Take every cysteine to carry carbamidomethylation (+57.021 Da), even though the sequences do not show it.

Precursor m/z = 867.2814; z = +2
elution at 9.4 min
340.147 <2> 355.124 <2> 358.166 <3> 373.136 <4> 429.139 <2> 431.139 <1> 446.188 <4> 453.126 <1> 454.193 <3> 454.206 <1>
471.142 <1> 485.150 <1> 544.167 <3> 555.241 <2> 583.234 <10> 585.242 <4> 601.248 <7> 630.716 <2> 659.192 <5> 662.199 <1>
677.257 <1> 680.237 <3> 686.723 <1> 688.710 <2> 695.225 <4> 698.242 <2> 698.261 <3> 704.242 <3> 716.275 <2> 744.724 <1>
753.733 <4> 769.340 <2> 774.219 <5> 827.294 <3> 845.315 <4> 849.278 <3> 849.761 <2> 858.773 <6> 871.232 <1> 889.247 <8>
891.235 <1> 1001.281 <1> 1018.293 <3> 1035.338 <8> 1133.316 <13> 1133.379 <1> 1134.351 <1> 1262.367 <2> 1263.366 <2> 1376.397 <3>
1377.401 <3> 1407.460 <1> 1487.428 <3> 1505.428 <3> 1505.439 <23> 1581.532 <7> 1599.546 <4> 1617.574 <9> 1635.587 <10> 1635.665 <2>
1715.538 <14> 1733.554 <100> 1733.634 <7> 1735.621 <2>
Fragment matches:
- 429.139: y3
- 544.167: y4
- 659.192: y5
- 774.219: y6
- 889.247: y7
- 1018.293: y8
- 1133.316: y9
- 1262.367: y10
- 1376.397: y11
- 688.710: y11(2+)
- 1505.439: y12
- 358.166: b3
- 601.248: b5
- 716.275: b6
- 845.315: b7
- 446.188: y4-98
- 871.232: y7-18
- 1035.338: y9-98
- 1407.460: y12-98
- 1487.428: y12-18
- 704.242: y12-98(2+)
- 744.724: y12-17(2+)
- 340.147: b3-18
- 454.193: b4-18
- 583.234: b5-18
- 698.261: b6-18
- 827.294: b7-18
- 858.773: precursor-17(2+)
- 1733.554: precursor
- 355.124: ENE-18 internal
- 373.136: ENE internal
- 1263.366: y10 iso1
- 1377.401: y11 iso1
Best candidate: EVENEDEDDDDS(ph)DK [99%]
PTMs: phosphorylation on S12 | Molecular formula: C62H93N16O40P | Calculated monoisotopic mass: 1732.5473 Da | Intensity explained: 71% | Source protein: BRCA2 and CDKN1A-interacting protein (BCCIP, Q9P287) | Taxon: Homo sapiens | Observed mass: 1732.548 Da | Stretches of unproven order: E1-V2, S12-K14

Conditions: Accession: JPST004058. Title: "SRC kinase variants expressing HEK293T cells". The sample analysed here came from Homo sapiens. Experimental condition: strain: HEK293T; material: cell lysate; extract: TiO2 phosphopeptide enrichment. The enzyme used for digestion was trypsin.